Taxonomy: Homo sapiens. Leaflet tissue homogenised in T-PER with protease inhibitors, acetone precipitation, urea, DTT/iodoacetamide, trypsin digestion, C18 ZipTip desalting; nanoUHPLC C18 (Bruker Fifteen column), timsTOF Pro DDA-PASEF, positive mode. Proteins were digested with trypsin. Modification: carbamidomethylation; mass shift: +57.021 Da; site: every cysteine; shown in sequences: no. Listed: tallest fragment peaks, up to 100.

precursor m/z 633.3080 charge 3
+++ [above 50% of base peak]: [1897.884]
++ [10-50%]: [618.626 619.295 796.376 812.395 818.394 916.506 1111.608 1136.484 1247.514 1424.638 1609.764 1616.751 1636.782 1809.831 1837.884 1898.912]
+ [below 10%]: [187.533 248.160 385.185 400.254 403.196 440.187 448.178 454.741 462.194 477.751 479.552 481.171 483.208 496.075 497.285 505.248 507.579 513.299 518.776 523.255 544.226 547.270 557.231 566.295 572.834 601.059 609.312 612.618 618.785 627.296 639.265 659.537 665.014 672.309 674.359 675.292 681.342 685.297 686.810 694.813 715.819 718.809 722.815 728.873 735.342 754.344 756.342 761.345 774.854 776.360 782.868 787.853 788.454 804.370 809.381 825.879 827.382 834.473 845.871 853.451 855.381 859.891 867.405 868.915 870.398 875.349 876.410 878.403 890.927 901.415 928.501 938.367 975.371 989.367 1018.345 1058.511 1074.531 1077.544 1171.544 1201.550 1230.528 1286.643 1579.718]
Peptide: VYACEVTHQGLSSPVTK, carrying a sodium ion in place of a proton (+21.982 Da) at an undetermined site
Conf.: weak, 40%
Alternative assignments: n/a
Observed mass: 1896.902 Da
Assigned peaks: y2 = 248.160 | y5-H2O = 513.299 | y10-NH3++ = 518.776 | precursor-H2O+++ = 627.296 | b12-H2O++ = 675.292 | b13-H2O++ = 718.809 | b14++ = 776.360 | y14++ = 782.868 | y8 = 788.454 | y15-H2O++ = 809.381 | y15++ = 818.394 | b15++ = 825.879 | b16-H2O++ = 867.405 | b16++ = 876.410 | y16-H2O++ = 890.927 | y9 = 916.506